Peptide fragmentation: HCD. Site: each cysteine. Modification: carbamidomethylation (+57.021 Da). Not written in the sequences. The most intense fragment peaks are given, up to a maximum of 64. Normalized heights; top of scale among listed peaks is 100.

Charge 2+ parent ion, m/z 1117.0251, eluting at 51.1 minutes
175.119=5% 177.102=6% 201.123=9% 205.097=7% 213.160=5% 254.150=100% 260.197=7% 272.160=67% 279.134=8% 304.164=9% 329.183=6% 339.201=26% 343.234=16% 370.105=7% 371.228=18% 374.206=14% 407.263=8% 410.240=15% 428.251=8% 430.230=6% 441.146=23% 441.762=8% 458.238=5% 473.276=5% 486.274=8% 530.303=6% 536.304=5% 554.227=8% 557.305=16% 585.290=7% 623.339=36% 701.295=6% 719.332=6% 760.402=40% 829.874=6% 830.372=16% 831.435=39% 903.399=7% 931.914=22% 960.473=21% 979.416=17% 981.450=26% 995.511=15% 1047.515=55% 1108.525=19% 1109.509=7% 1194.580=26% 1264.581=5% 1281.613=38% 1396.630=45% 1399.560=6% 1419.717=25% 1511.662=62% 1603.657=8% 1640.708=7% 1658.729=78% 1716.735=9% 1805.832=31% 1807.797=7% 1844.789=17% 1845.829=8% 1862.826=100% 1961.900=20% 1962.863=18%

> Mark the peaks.
260.197 = y2 +LK; 407.263 = y3 +F; 536.304 = y4 +E; 623.339 = y5 +S; 760.402 = y6 +H; 831.435 = y7 +A; 960.473 = y8 +E; 1047.515 = y9 +S; 1194.580 = y10 +F; 1281.613 = y11 +S; 1396.630 = y12 +D; 1511.662 = y13 +D; 1658.729 = y14 +F; 829.874 = y14^2; 903.399 = y15^2 +F; 1862.826 = y16 +G; 931.914 = y16^2; 1961.900 = y17 +V; 981.450 = y17^2; 272.160 = b3 +ASI; 371.228 = b4 +V; 428.251 = b5 +G; 1264.581 = y11-NH3; 1640.708 = y14-H2O; 1844.789 = y16-H2O; 254.150 = b3-H2O; 410.240 = b5-H2O; 557.305 = b6-H2O; 343.234 = a4; 1108.525 = precursor-NH3^2; 177.102 = int GF-CO; 201.123 = int SI; 205.097 = int GF; 213.160 = int IV; 304.164 = int VGF

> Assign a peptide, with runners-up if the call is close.
* ASIVGFFDDSFSEAHSEFLK (prob. 0.99)

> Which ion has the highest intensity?
The ion observed at m/z 1862.826 is y16. It represents the last 16 residues (GFFDDSFSEAHSEFLK), charge 1+.

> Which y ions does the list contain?
y2, y3, y4, y5, y6, y7, y8, y9, y10, y11, y12, y13, y14, y15, y16 and y17.